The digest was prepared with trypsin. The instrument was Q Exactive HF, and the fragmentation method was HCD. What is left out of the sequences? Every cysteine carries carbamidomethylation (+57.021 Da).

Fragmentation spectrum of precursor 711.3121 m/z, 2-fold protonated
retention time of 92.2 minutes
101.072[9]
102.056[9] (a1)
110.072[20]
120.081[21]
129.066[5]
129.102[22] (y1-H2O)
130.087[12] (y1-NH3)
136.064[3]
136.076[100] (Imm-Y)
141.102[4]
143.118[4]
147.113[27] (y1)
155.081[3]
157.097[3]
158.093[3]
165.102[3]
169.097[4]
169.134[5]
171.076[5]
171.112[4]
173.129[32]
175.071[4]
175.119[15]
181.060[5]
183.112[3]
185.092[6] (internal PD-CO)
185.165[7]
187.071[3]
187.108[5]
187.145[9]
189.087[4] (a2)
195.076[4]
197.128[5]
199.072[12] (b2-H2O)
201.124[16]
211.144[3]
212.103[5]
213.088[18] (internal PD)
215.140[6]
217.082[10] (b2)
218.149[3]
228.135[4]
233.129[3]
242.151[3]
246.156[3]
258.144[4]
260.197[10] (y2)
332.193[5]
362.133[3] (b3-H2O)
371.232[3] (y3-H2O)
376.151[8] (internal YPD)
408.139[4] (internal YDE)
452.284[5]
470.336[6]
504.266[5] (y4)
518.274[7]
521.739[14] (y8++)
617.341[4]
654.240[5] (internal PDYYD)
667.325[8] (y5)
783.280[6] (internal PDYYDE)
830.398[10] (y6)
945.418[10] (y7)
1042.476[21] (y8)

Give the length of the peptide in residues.
Its length is 11 residues.

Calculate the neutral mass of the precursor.
Using (m/z − 1.00728) × 2, the mass is 1420.610 Da.

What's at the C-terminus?
K, that is, lysine.

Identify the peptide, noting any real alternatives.
ESYPDYYDEIK
Reliability: almost certain, 99%

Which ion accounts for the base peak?
m/z 136.076 is Imm-Y: the immonium ion of tyrosine.

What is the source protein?
Bromo domain-containing protein (pbrm-1, G5EEY5, Caenorhabditis elegans), residues 375 to 385.

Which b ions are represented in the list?
b2.